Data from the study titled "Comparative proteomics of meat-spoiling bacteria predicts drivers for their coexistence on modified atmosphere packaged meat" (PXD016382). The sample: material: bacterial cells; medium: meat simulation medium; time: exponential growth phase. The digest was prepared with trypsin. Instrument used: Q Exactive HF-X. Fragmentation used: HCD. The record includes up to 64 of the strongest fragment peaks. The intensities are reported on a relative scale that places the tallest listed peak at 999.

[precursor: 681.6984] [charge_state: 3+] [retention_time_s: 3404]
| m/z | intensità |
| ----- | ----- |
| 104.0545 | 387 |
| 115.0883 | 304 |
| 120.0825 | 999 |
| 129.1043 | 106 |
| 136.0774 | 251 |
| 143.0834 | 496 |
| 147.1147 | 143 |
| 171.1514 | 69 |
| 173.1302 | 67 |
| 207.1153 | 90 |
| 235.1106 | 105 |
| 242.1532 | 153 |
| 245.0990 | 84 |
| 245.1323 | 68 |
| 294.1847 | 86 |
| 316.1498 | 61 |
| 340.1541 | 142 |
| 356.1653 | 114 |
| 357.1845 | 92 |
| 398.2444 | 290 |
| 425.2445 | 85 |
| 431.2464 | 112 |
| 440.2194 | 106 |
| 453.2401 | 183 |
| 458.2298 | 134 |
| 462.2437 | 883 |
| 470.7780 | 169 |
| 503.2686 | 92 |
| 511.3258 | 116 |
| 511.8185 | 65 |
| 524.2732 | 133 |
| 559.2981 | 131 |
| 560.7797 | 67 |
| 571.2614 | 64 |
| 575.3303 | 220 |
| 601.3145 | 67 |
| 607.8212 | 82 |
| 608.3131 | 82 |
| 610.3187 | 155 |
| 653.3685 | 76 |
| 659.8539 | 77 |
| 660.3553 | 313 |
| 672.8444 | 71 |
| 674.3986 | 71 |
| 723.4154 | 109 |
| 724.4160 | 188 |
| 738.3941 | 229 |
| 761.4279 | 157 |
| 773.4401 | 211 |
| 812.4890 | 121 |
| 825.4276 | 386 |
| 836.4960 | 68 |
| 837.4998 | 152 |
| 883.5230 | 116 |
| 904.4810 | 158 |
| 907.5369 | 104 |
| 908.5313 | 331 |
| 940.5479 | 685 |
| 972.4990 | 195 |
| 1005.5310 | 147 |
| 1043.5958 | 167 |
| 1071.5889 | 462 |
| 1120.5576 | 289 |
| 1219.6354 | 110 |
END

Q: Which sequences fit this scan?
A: AGFIRPVAAGMFSYLPM[Oxidation]AK
Reliability: almost certain, 99%

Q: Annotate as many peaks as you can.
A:
- 120.08: immonium F
- 462.24: y4
- 940.55: b10
- 143.08: internal AA
- 1071.59: b11
- 104.05: immonium M
- 825.43: y7
- 115.09: internal AA-CO
- 398.24: y4-CH4SO
- 136.08: immonium Y
- 738.39: y6
- 575.33: y5
- 972.50: y8
- 724.42: b7-NH3
- 470.78: b10 2+
- 1043.60: a11
- 761.43: y7-CH4SO
- 242.15: internal VAA
- 147.11: y1
- 812.49: b8
- 883.52: b9
- 129.10: y1-H2O
- 235.11: internal FS
- 207.12: internal FS-CO
- 245.10: internal PM[Oxidation]
- 674.40: y6-CH4SO
- 601.31: b12-NH3 2+

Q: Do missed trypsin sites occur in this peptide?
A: None were missed.

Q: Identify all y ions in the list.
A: y1, y4, y5, y6, y7 and y8.

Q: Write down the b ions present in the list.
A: b8, b9, b10 and b11.